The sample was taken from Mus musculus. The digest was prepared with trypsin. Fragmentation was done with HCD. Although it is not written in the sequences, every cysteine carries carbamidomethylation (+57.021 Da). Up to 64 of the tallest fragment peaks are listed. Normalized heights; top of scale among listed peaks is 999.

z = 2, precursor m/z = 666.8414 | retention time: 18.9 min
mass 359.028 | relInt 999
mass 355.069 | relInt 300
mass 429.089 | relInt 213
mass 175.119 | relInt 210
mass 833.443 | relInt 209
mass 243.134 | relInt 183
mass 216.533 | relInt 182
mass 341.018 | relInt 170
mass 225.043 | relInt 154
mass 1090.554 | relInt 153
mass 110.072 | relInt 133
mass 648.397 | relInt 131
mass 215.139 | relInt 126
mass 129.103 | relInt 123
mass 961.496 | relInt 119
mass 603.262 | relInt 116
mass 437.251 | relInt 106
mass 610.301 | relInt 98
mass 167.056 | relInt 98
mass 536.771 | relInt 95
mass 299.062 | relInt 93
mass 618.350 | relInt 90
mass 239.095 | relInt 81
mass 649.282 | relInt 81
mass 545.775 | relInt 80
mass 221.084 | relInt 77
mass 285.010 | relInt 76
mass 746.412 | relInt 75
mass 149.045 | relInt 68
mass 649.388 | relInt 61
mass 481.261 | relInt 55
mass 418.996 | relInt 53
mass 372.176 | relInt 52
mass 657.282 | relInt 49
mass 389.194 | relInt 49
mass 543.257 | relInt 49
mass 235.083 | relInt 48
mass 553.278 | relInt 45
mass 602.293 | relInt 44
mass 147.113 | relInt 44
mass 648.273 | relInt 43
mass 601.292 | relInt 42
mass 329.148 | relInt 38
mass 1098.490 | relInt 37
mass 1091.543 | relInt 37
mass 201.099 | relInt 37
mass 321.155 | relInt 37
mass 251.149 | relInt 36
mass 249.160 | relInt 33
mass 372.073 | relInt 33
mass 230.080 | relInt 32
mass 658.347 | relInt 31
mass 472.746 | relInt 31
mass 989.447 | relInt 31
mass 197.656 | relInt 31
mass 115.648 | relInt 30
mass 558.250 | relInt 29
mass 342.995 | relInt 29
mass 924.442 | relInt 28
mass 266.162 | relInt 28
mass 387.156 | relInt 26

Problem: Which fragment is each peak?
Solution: [(175.12, "y1 +R"), (618.35, "y5"), (746.41, "y6 +Q"), (833.44, "y7 +S"), (961.50, "y8 +Q"), (481.26, "y8++"), (1090.55, "y9 +E"), (545.78, "y9++"), (610.30, "y10++ +E"), (243.13, "b2 +IE"), (372.18, "b3 +E"), (472.75, "y8-NH3++"), (536.77, "y9-H2O++"), (601.29, "y10-H2O++"), (215.14, "a2")]

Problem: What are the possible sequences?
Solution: IEEQSQSEKVR
Estimated probability: 99%

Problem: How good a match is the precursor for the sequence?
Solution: The m/z should be 666.8413 in theory, so the error is +0.1 ppm.